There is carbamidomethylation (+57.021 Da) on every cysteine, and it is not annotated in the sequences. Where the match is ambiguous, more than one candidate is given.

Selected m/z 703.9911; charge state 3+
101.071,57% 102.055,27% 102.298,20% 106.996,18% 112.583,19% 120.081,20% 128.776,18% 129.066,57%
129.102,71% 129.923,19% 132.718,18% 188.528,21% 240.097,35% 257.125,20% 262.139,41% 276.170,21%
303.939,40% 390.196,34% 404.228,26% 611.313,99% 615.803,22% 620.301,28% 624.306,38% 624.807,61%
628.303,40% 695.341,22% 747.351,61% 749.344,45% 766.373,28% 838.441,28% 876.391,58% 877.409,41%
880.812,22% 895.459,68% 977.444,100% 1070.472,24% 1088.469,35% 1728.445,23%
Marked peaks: 101.07: Q immonium | 102.06: E immonium | 120.08: F immonium | 129.10: y(1)-H2O | 262.14: y(2) | 276.17: b(2) | 390.20: y(3) | 404.23: b(3) | 620.30: b(5) | 747.35: y(6) | 749.34: b(6) | 876.39: y(7) | 877.41: b(7) | 977.44: y(8) | 1088.47: y(9)-NH3
Best hit: KFQSEEQQQTEDELQDK
Conf.: 99%
Competing matches: none close
PTMs: none; Theoretical neutral mass: 2108.9498 Da; Matched intensity: 47%; Protein match: Beta-casein (CSN2, P02666); Residues: 47-63; Peptide ends: one end was not made by the enzyme; Order not fixed by the main ion series: K1-F2, S4-E5, D12-L14, D16-K17

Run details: Derived from Homo sapiens. Sample conditions: material: ancient dental calculus. The protease used was trypsin.